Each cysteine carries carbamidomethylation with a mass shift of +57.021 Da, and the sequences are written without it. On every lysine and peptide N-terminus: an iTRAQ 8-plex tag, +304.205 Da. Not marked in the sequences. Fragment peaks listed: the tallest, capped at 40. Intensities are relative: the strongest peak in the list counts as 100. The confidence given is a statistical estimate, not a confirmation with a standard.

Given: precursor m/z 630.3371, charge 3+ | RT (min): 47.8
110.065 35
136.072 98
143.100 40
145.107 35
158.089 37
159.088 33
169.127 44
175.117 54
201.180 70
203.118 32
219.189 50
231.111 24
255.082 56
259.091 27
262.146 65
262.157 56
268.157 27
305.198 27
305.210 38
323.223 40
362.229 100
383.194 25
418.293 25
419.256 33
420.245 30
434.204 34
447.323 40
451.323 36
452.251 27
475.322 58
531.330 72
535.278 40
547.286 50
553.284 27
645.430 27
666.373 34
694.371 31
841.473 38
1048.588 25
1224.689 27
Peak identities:
531.330: y5
175.117: y1
535.278: b2-H2O
841.473: y7
666.373: b3
452.251: b1
1048.588: b7
Rank 1: M[Oxidation]TLPVADYFSLVGR (90%)
Modifications: oxidation on M1
Elemental formula: C79[13C]7H137N20[15N]O24S
Error: -9.3 ppm
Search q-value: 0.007
Precursor neutral mass: 1887.989 Da
Order taken from the database: T2-L3, P4-D7, Y8-F9, S10-G13

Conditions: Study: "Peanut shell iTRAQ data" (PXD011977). The sample analysed here came from Arachis hypogaea. Protein cleavage by trypsin. Data acquired on TripleTOF 5600.